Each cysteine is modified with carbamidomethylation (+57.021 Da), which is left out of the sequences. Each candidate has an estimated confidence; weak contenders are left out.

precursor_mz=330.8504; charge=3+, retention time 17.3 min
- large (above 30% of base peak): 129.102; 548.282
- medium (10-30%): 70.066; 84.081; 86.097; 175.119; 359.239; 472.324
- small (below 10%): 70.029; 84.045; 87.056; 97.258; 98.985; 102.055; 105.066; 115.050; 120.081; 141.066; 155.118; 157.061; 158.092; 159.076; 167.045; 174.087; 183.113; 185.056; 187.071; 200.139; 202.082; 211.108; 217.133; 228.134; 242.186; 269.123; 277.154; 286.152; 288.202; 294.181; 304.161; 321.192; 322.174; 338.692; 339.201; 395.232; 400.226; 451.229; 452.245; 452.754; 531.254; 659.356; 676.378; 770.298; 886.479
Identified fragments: 175.119 y1 +R | 304.161 y2 +E | 451.229 y3 +F | 548.282 y4 +P | 676.378 y5 +K | 338.692 y5²⁺ | 395.232 y6²⁺ +L | 202.082 b2 +SN | 158.092 y1-NH3 | 286.152 y2-H2O | 531.254 y4-NH3 | 659.356 y5-NH3 | 886.479 y7-NH3 | 185.056 b2-NH3 | 174.087 a2 | 200.139 internal-NL-CO | 228.134 internal-NL | 242.186 internal-LK | 70.066 Imm-P | 84.045 Imm-E-H2O | 84.081 Imm-K-NH3 | 86.097 Imm-L/I | 87.056 Imm-N | 102.055 Imm-E | 120.081 Imm-F
Match: SNLKPFER
Conf.: 99%
Alternatives: none found
Modified residues: none
Elemental formula: C44H71N13O13
Calculated mass: 989.5294 Da
Cleavages seen: 6 of 7
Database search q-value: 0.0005
Measured neutral mass: 989.529 Da

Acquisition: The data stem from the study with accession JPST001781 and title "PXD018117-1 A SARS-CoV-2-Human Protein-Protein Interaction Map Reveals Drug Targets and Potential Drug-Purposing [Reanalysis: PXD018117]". Enzyme used for proteolysis: trypsin. Data were collected on Q Exactive Plus.